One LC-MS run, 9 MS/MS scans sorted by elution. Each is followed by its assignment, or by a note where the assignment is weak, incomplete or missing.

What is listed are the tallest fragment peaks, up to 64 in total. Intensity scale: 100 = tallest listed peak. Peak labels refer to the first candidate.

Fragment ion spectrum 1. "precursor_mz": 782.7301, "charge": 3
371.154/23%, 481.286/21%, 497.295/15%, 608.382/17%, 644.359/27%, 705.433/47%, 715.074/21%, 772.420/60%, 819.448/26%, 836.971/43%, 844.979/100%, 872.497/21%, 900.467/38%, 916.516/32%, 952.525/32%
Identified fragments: 819.448 y_7; 481.286 b_4; 644.359 b_5; 772.420 b_6; 900.467 b_7
Putative peptide: RPLNYQQQQENQAQNM(+15.99)LVK
Assignment confidence: 0.90
Chemical formula: C98H160N32O33S; Bond coverage: 5 of 18; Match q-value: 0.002

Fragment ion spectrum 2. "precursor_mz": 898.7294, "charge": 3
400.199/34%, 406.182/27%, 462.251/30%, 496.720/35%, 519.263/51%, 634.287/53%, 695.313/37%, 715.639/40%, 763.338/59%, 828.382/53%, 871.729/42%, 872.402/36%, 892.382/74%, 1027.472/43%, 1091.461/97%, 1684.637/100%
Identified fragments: 462.251 y_4; 519.263 y_5; 634.287 y_6; 763.338 y_7; 892.382 y_8; 1091.461 y_20^2; 828.382 y_8-CH4SO
Putative peptide: AAQELSETKEDGEDEAVEEDGPAM(+15.99)K
Assignment confidence: 0.60

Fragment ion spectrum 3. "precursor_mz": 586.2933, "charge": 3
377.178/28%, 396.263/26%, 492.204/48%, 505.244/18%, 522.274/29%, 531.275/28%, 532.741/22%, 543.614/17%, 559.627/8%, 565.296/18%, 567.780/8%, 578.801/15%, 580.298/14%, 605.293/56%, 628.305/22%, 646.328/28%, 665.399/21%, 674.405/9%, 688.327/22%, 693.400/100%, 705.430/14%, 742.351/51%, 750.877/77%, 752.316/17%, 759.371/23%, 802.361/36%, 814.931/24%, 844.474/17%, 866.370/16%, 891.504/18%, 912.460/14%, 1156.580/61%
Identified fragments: 377.178 y_3; 492.204 y_4; 605.293 y_5; 752.316 y_6; 866.370 y_7; 532.741 y_9^2; 396.263 b_4; 693.400 b_7; 891.504 b_9; 688.327 y_6-CH4SO; 567.780 b_11-H2O^2; 665.399 a_7; 580.298 prec-H2O^3
Putative peptide: KPGLPEAPTNM(+15.99)LDDSR
Assignment confidence: 0.90
Chemical formula: C73H121N21O27S; Bond coverage: 7 of 15; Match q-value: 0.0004

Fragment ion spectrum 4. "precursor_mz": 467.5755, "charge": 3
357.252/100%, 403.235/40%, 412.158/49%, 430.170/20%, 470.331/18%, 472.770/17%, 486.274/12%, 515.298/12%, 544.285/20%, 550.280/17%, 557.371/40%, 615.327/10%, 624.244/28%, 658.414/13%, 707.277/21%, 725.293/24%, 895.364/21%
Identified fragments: 357.252 y_3; 470.331 y_4; 557.371 y_5; 658.414 y_6; 486.274 y_9^2; 430.170 b_3; 412.158 b_3-H2O; 624.244 b_5-H2O; 725.293 b_6-H2O
Putative peptide: EYHPDTTSLPLK
Assignment confidence: 0.90
Chemical formula: C63H97N15O21; Bond coverage: 5 of 11; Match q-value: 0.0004

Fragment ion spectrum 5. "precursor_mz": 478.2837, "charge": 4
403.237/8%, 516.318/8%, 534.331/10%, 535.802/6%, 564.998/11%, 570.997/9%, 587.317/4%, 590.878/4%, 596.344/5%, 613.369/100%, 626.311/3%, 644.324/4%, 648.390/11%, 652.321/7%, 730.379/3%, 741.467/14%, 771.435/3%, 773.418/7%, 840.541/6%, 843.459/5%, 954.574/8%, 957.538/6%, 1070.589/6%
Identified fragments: 403.237 y_3; 516.318 y_4; 613.369 y_5; 741.467 y_6; 840.541 y_7; 954.574 y_8; 534.331 y_9^2; 590.878 y_10^2; 648.390 y_11^2; 570.997 y_15^3; 730.379 b_7; 843.459 b_8; 1070.589 b_10; 535.802 b_10^2; 596.344 y_5-NH3
Putative peptide: AKESAKDIINVKPLIDR
Assignment confidence: 0.99
Chemical formula: C84H148N24O26; Bond coverage: 10 of 16; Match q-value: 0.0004

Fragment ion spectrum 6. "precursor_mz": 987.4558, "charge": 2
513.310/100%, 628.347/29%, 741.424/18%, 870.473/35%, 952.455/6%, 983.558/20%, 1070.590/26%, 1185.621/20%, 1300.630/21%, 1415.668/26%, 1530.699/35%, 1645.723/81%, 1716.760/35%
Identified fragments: 513.310 y_4; 628.347 y_5; 741.424 y_6; 870.473 y_7; 983.558 y_8; 1070.590 y_9; 1185.621 y_10; 1300.630 y_11; 1415.668 y_12; 1530.699 y_13; 1645.723 y_14; 1716.760 y_15
Putative peptide: GSLADDDDDSLEIDPQLR
Assignment confidence: 0.99
Chemical formula: C80H128N22O36; Bond coverage: 12 of 17; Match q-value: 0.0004

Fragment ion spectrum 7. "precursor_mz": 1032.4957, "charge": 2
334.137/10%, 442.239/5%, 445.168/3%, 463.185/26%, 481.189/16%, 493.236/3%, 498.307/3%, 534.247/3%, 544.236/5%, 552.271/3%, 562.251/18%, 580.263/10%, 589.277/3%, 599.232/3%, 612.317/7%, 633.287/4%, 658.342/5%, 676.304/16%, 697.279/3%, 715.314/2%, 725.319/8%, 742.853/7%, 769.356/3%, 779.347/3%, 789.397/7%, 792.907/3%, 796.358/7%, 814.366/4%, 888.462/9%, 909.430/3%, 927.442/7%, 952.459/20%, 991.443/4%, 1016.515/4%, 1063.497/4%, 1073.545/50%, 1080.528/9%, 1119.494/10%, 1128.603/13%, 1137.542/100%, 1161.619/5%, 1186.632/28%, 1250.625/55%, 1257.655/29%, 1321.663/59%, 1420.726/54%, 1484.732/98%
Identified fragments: 442.239 y_4; 589.277 y_5; 676.304 y_6; 789.397 y_7; 952.459 y_8; 1080.528 y_9; 1137.542 y_10; 1250.625 y_11; 1321.663 y_12; 1484.732 y_13; 742.853 y_13^2; 481.189 b_4; 580.263 b_5; 814.366 b_7; 927.442 b_8; 612.317 y_6-CH4SO; 888.462 y_8-CH4SO; 1016.515 y_9-CH4SO; 1063.497 y_9-NH3; 1073.545 y_10-CH4SO; 1186.632 y_11-CH4SO; 1420.726 y_13-CH4SO; 334.137 b_3-H2O; 463.185 b_4-H2O; 562.251 b_5-H2O; 725.319 b_6-H2O; 796.358 b_7-H2O; 909.430 b_8-H2O; 552.271 a_5
Putative peptide: SYTEVYALGQYISM(+15.99)SAHK
Assignment confidence: 0.99
Chemical formula: C92H138N22O30S; Bond coverage: 11 of 17; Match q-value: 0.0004

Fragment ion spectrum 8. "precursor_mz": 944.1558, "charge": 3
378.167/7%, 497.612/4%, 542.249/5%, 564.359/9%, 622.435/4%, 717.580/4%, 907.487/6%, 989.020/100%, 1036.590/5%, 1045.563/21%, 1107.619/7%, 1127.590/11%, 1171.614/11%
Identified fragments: 564.359 y_4; 907.487 y_7; 989.020 y_17^2; 1045.563 y_18^2; 378.167 b_3; 542.249 int PDLTD
Putative peptide: FETLSYLPDLTDSELAKEVDYLIR
Assignment confidence: 0.60

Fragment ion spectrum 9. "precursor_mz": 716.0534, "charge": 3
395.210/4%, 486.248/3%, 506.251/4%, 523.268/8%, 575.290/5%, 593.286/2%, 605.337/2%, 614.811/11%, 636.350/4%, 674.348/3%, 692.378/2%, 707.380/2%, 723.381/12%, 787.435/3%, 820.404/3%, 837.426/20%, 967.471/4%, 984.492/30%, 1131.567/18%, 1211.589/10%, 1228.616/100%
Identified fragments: 395.210 y_3; 523.268 y_4; 636.350 y_5; 723.381 y_6; 837.426 y_7; 984.492 y_8; 1131.567 y_9; 1228.616 y_10; 614.811 y_10^2; 820.404 y_7-NH3; 967.471 y_8-NH3; 1211.589 y_10-NH3; 787.435 b_8-H2O
Putative peptide: VISIASYALPFFNSLQYGR
Assignment confidence: 0.90
Chemical formula: C102H152N24O27; Bond coverage: 8 of 18; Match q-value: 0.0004

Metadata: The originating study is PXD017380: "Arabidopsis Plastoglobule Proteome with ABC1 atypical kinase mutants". Organism of origin: Arabidopsis thaliana. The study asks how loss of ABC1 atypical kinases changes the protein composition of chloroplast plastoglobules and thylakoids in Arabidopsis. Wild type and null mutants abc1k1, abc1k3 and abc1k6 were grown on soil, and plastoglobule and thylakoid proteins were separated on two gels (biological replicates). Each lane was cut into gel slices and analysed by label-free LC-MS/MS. Recorded for this sample: strain: Col-0; time: 2.5 weeks growth; medium: soil, 16 hour photoperiod. Proteolysis: trypsin. Mass spectrometer: Q Exactive.